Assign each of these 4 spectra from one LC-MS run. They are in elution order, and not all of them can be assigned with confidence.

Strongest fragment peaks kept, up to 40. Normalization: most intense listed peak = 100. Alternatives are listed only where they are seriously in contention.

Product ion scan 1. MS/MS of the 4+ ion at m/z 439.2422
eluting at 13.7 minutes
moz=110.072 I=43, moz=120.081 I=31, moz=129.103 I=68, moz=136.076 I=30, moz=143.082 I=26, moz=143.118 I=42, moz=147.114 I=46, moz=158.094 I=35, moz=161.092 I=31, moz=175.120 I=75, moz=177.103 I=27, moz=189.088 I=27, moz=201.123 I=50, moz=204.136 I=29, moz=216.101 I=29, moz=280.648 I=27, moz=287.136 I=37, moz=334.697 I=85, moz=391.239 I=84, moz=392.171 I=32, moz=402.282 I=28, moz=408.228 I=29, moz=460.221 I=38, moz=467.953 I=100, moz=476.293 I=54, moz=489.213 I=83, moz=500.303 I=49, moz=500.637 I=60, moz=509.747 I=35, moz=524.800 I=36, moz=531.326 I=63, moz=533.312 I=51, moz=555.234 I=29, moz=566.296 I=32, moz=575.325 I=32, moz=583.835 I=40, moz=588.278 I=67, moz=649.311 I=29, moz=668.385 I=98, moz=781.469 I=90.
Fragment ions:
- 175.120: y1 +R
- 402.282: y3 +VK
- 531.326: y4 +E
- 668.385: y5 +H
- 334.697: y5++
- 781.469: y6 +L
- 391.239: y6++
- 476.293: y8++ +AV
- 533.312: y9++ +N
- 583.835: y10++ +T
- 489.213: b4
- 588.278: b5 +V
- 158.094: y1-NH3
- 524.800: y9-NH3++
- 575.325: y10-NH3++
- 201.123: internal-VT
- 287.136: internal-TNA
- 110.072: immonium H
Proposed peptides: {"(carb)-KMEGVTNAVLHEVKR": "40%"}

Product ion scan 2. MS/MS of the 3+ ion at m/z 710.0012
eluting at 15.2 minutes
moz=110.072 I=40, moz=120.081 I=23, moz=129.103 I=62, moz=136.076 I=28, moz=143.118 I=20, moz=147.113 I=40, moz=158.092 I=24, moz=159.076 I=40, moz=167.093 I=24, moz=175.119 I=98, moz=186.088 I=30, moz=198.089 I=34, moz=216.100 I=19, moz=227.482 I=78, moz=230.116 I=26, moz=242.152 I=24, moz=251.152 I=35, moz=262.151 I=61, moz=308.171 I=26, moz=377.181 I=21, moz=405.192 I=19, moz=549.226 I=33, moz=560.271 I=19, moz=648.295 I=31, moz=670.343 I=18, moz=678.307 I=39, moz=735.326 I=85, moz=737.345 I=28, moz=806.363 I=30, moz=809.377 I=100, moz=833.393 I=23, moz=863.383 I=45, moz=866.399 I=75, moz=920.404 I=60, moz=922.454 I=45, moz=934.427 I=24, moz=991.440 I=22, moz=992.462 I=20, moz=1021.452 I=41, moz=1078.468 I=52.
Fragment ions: -
Proposed peptides: none found

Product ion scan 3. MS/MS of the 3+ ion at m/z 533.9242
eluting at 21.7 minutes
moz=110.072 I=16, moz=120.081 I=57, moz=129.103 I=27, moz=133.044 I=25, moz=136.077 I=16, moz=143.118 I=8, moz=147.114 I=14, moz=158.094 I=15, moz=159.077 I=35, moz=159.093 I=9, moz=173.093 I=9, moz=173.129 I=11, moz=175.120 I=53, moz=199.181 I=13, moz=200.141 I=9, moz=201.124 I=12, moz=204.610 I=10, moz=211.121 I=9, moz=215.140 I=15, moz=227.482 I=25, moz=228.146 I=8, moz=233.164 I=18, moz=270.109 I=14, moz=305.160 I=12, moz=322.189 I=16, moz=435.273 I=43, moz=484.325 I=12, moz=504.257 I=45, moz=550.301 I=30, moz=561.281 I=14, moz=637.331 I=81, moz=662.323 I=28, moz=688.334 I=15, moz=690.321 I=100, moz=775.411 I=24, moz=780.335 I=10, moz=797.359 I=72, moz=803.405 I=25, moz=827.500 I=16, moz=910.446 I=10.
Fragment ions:
- 175.120: y1 +R
- 322.189: y2 +F
- 435.273: y3 +L
- 550.301: y4 +D
- 637.331: y5 +S
- 797.359: y6 +C(cam)
- 910.446: y7 +L
- 228.146: b2 +AR
- 561.281: b4 +FE(cam)
- 690.321: b5 +E
- 803.405: b6 +L
- 158.094: y1-NH3
- 305.160: y2-NH3
- 780.335: y6-NH3
- 211.121: b2-NH3
- 662.323: a5
- 775.411: a6
- 120.081: immonium F
- 133.044: immonium C(cam)
Proposed peptides: {"ARFE(cam)ELC(cam)SDLFR": "40%", "ARFEE(cam)LC(cam)SDLFR": "35%"}
The site of the modification is ambiguous.

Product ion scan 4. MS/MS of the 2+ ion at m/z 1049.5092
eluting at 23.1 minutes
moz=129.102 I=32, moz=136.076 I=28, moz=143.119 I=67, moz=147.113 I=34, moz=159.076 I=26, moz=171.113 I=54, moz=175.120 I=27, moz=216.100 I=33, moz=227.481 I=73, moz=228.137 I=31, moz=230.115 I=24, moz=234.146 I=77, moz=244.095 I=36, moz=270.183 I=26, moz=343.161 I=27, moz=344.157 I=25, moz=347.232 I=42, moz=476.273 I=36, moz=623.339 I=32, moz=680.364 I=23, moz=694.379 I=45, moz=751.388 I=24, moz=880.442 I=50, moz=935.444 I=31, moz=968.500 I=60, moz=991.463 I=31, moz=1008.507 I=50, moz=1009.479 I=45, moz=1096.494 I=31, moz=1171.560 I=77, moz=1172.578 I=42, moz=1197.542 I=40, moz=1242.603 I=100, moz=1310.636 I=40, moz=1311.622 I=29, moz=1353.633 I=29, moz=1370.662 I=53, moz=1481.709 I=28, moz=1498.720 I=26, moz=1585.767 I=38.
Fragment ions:
- 147.113: y1 +K
- 234.146: y2 +S
- 347.232: y3 +I
- 476.273: y4 +E
- 623.339: y5 +F
- 694.379: y6 +A
- 880.442: y7 +E(cam)
- 1008.507: y8 +Q
- 1171.560: y9 +Y
- 1242.603: y10 +A
- 1370.662: y11 +Q
- 1498.720: y12 +Q
- 1585.767: y13 +S
- 171.113: b2 +GI
- 270.183: b3 +V
- 129.102: y1-H2O
- 991.463: y8-NH3
- 1353.633: y11-NH3
- 1481.709: y12-NH3
- 143.119: a2
- 216.100: internal-QS
- 244.095: internal-DQ
- 343.161: internal-VDQ
- 344.157: internal-QSQ
- 136.076: immonium Y
Proposed peptides: {"GIVDQSQQAYQE(cam)AFEISK": "75%"}

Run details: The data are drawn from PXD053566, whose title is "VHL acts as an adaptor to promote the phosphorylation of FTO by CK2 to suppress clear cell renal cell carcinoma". Species sampled: Homo sapiens. The study asks how loss of the VHL E3 ligase drives clear cell renal cell carcinoma, and proposes that VHL binds the m6A demethylase FTO and acts as an adaptor for CK2 phosphorylation of FTO. Two proteomics runs are deposited, likely from interaction or phosphorylation analysis of cultured cells. Peptides separated by nano-LC and analysed on a Q Exactive HF-X with nanospray ESI; full scan m/z 350-1500 at 60000 resolution, top-40 HCD MS/MS at 15000 resolution, NCE 27%. Digested with trypsin. Fragmentation was done with HCD.